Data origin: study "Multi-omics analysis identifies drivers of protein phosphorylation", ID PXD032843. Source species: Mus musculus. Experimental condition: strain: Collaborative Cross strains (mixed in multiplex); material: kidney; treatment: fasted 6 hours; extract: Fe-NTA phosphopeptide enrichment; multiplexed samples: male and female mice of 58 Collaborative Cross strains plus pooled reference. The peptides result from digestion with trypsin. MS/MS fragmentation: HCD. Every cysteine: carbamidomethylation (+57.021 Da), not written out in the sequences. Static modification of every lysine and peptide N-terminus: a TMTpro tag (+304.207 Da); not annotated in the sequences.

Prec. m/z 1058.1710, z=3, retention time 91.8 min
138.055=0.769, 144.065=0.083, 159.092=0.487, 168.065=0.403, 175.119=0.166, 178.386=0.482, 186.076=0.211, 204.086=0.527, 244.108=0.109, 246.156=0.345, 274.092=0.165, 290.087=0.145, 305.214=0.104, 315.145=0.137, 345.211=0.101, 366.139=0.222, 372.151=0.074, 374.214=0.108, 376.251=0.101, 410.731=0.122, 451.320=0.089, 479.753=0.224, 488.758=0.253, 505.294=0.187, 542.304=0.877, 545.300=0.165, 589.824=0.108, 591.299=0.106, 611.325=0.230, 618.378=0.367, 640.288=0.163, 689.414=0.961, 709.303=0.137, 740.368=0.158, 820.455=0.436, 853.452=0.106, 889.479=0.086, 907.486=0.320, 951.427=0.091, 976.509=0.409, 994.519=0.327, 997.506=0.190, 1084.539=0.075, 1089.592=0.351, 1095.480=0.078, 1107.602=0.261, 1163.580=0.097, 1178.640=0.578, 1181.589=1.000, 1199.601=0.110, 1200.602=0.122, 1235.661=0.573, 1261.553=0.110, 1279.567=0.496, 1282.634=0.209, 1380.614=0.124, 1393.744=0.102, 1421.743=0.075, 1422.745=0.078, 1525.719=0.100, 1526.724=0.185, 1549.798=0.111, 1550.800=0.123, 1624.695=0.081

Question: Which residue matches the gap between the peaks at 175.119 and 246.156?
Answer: It works out to 71.037, which fits alanine (A) (residue mass 71.037).

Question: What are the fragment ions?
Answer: 175.12: y1 +R, 246.16: y2 +A, 374.21: y3 +Q, 542.30: y5 +PA, 709.30: y6 +S(+79.97), 951.43: y8 +LE, 1095.48: y10 +GS, 1279.57: y12 +PS, 640.29: y12^2, 1380.61: y13 +T, 376.25: b1 +A, 505.29: b2 +E, 618.38: b3 +L, 689.41: b4 +A, 820.46: b5 +M, 907.49: b6 +S, 994.52: b7 +S, 1107.60: b8 +L, 1178.64: b9 +A, 1235.66: b10 +G, 1421.74: b11 +W, 1549.80: b12 +Q, 611.33: y6-H3PO4, 740.37: y7-H3PO4, 853.45: y8-H3PO4, 997.51: y10-H3PO4, 1084.54: y11-H3PO4, 1181.59: y12-H3PO4, 1261.55: y12-H2O, 591.30: y12-H3PO4^2, 1282.63: y13-H3PO4, 1525.72: y15-H3PO4, 889.48: b6-H2O, 976.51: b7-H2O, 1089.59: b8-H2O, 1393.74: a11, 244.11: internal GW, 315.15: internal WQ, 372.15: internal QNE, 159.09: imm W, 305.21: tag ion, 1422.75: b11 iso1, 1526.72: y15-H3PO4 iso1, 1550.80: b12 iso1

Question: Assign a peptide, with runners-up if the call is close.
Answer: AELAMSSLAGWQNETPSGSLES(+79.97)PAQAR
Certainty: confident, 99%

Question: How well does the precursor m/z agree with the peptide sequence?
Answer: Theoretical m/z = 1058.1696, thus error = +1.4 ppm.